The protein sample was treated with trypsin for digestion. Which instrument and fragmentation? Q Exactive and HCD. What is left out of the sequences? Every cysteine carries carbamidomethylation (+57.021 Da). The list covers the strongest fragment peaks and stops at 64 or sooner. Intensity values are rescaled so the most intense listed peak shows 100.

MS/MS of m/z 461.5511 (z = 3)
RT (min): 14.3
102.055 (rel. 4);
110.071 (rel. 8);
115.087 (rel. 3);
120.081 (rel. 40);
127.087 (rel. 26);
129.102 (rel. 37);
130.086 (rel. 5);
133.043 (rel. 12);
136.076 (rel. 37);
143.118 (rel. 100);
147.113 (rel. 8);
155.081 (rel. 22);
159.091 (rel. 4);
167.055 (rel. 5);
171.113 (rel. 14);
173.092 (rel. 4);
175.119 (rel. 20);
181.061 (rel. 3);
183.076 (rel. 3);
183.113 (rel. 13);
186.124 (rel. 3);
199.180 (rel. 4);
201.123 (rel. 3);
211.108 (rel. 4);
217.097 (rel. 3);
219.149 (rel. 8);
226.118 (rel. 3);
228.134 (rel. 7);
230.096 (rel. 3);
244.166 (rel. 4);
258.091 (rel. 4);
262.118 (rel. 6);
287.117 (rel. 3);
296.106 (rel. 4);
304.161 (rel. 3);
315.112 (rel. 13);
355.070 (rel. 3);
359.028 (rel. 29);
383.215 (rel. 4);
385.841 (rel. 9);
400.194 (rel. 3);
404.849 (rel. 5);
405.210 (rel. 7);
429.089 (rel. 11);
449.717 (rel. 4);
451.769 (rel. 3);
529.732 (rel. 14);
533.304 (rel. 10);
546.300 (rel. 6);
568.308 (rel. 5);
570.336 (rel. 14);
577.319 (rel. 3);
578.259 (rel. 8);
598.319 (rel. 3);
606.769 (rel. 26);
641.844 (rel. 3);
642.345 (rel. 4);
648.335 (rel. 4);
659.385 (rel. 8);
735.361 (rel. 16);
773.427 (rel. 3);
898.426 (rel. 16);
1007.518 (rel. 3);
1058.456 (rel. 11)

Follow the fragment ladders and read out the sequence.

Precursor m/z 461.5511 at 3+ works out to 1381.631 Da neutral mass.

y ions, from the C-terminus, starting at water plus a proton (19.018):
y1 175.119: +156.101 = R
y2 304.161: +129.042 = E
y3 405.210: +101.049 = T
y4 533.304: +128.094 = K
y5 648.335: +115.031 = D
y6 735.361: +87.026 = S
y7 898.426: +163.065 = Y
y8 1058.456: +160.030 = C(+57.02)
Gap between the last y ion and the whole peptide (MH+): 324.18 = a stretch of undetermined residues

b ions: N-terminus first, starting mass one proton (1.007):
b2 171.113: +170.106 = a gap consistent with A + V, or G + L/I
b3 228.134: +57.021 = G

Given the precursor mass, the b ion at 228.134 and the y ion at 1058.456 break bonds that are 97.06 apart: P

Together the steps give [gap 170.106]GPCYSDKTER, with each open stretch written as its mass.

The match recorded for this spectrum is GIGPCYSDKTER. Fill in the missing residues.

170.106 = GI (calculated 170.106)
Its calculated mass is 1381.630 Da, and the precursor gives 1381.631.

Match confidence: 0.99
Peak identities: a2 = 143.118; immonium Y = 136.076; y10^2+ = 606.769; GP-CO internal = 127.087; GP internal = 155.081; y1 = 175.119; y7 = 898.426; y6 = 735.361; b2 = 171.113; y8^2+ = 529.732; GPC internal = 315.112; immonium C(cam) = 133.043; y8 = 1058.456; y4 = 533.304; y9^3+ = 385.841; y9^2+ = 578.259; b3 = 228.134; y3 = 405.210; y10^3+ = 404.849; immonium E = 102.055; PC internal = 258.091; y7^2+ = 449.717; y5 = 648.335; y2 = 304.161; PC-CO internal = 230.096